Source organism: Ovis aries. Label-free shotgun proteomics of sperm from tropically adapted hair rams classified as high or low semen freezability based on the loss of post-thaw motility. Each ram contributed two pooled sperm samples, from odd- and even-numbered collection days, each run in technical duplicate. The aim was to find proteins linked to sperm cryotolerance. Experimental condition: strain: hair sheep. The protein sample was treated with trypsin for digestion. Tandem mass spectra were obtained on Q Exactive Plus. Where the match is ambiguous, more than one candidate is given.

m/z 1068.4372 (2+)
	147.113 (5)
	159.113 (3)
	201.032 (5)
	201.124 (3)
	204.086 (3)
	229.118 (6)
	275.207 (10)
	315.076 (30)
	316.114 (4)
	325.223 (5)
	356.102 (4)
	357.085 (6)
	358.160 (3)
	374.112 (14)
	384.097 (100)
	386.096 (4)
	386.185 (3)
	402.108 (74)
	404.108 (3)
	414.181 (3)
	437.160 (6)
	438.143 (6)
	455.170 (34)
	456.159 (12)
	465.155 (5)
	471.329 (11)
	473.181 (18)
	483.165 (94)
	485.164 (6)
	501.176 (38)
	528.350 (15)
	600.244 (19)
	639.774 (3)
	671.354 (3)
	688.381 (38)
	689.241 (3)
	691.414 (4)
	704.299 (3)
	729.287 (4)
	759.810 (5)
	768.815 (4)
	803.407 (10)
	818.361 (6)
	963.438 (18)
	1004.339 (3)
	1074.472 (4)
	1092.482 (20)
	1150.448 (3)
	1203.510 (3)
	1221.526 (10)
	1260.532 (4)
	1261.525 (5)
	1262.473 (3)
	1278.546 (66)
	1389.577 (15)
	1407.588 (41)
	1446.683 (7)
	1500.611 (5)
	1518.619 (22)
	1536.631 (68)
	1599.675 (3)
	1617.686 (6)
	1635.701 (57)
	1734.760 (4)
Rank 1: C[+39.9949]GNSVVEEGEEC[+57.0215]DC[+57.0215]GPVKK
Match confidence: 75%
Measured neutral mass: 2134.860 Da
What each peak is:
y_1	147.113
b_2	201.032
VE-CO internal	201.124
VE internal	229.118
y_2	275.207
b_3	315.076
EEG internal	316.114
PVK internal	325.223
VEE internal	358.160
a_4	374.112
b_4-H2O	384.097
b_4	402.108
C[+57.0215]GPV internal	414.181
y_4	471.329
a_5	473.181
b_5-H2O	483.165
b_5	501.176
y_5	528.350
b_6	600.244
y_11(2+)	639.774
y_6-NH3	671.354
y_6	688.381
y_12(2+)	704.299
b_7	729.287
y_13-H2O(2+)	759.810
y_13(2+)	768.815
y_7	803.407
y_8	963.438
y_9-H2O	1074.472
y_9	1092.482
y_10-H2O	1203.510
y_10	1221.526
y_11-H2O	1260.532
y_11-NH3	1261.525
y_11	1278.546
y_12-H2O	1389.577
y_12	1407.588
y_13-H2O	1518.619
y_13	1536.631
y_14-H2O	1617.686
y_14	1635.701
y_15	1734.760